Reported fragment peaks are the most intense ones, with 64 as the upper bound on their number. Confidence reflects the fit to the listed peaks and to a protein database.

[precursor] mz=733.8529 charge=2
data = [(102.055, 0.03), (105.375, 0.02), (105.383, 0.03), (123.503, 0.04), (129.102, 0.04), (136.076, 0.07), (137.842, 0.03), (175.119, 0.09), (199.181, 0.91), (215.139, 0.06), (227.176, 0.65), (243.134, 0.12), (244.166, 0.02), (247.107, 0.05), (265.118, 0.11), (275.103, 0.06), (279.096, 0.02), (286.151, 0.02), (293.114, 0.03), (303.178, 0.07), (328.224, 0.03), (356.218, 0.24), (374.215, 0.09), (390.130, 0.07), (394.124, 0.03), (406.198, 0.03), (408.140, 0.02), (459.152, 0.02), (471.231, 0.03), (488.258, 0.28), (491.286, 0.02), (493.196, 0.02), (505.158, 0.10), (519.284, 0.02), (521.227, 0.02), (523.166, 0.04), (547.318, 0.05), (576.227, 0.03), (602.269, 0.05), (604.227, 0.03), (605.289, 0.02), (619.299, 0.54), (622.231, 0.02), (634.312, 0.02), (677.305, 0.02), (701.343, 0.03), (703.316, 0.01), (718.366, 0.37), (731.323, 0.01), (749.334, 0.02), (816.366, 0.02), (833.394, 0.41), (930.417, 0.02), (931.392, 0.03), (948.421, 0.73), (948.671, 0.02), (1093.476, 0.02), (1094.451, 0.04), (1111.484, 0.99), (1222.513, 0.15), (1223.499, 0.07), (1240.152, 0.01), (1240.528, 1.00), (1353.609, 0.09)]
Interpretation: LLEYDDVMNAQR
Certainty: 99%
Modified residues: none
Chemical formula: C62H99N17O22S
Theoretical neutral mass: 1465.6871 Da
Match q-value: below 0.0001
Protein: Protein translocase subunit SecA (secA, F0RFD6)
Residues: 796-807
Organism: Cellulophaga lytica
Observed mass: 1465.691 Da
Fragment ions:
102.055 imm(E)
136.076 imm(Y)
175.119 y(1)
199.181 a(2)
215.139 int. LE-28
227.176 b(2)
243.134 int. LE
265.118 int. EY-28
275.103 int. EY-18
279.096 int. YD
286.151 y(2)-17
293.114 int. EY
303.178 y(2)
328.224 a(3)
356.218 b(3)
374.215 y(3)
390.130 int. EYD-18
394.124 int. YDD
406.198 int. LEY
408.140 int. EYD
471.231 y(4)-17
488.258 y(4)
491.286 a(4)
493.196 int. YDDV
519.284 b(4)
521.227 int. LEYD
523.166 int. EYDD
602.269 y(5)-17
619.299 y(5)
634.312 b(5)
677.305 y(11)^2+
701.343 y(6)-17
718.366 y(6)
731.323 b(6)-18
749.334 b(6)
816.366 y(7)-17
833.394 y(7)
930.417 y(8)-18
931.392 y(8)-17
948.421 y(8)
1094.451 y(9)-17
1111.484 y(9)
1222.513 y(10)-18
1223.499 y(10)-17
1240.528 y(10)
1353.609 y(11)

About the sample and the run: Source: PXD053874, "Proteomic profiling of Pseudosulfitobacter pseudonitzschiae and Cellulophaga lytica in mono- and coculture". Species listed for the study: Cellulophaga lytica and Pseudosulfitobacter pseudonitzschiae. Sample details: material: cells from agar colonies; medium: RMAR agar (1.2% agar). The peptides come from proteins digested with trypsin. Instrument: Orbitrap Exploris 480, HCD.